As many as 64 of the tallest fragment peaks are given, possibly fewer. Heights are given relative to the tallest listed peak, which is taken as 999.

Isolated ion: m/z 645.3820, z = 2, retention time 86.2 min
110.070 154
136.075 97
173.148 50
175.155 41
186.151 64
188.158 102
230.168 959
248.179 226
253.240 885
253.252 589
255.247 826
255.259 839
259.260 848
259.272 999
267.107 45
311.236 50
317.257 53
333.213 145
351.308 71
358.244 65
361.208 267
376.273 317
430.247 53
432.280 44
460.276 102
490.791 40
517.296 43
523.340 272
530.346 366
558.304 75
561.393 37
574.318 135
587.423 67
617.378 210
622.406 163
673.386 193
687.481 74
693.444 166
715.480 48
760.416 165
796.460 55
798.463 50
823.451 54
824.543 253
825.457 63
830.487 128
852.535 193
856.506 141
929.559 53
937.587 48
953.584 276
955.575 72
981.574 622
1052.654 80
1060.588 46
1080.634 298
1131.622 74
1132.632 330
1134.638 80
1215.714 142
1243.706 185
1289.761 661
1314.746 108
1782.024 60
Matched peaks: 376.273: y1, 530.346: y3, 617.378: y4, 830.487: y7, 929.559: y8, 361.208: b1, 460.276: b2, 517.296: b3, 574.318: b4, 673.386: b5, 760.416: b6, 333.213: a1, 432.280: a2, 1289.761: parent, 230.168: whole tag
Plausible peptides:
1. (tmt)-MVGGVSPGK(tmt) | almost certain, 99%
Mods: a TMT 6/10/11-plex tag on the N-terminus and a TMT 6/10/11-plex tag on K9; Molecular formula: C51[13C]8H102N12[15N]2O15S; Monoisotopic mass: 1288.7579 Da; Backbone bonds with an ion: 7 of 8; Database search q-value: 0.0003; Protein match: Succinate--CoA ligase [ADP/GDP-forming] subunit alpha, mitochondrial (MGAL_10B010943, A0A8B6FPV0); Protein positions: 62-70; Protein's organism: Mytilus galloprovincialis; Observed mass: 1288.749 Da; Order not fixed by the main ion series: P7-G8

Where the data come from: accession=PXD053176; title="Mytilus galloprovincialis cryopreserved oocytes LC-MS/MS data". Sample from Mytilus galloprovincialis. The sample: material: oocytes; multiplexed conditions: seawater control, DMSO 1.5 M, ethylene glycol 1.5 M, each cryoprotectant with flash freezing or monitored slow freezing; fraction: 7. Digestion was done with trypsin. Analysis was carried out on LTQ Orbitrap Elite.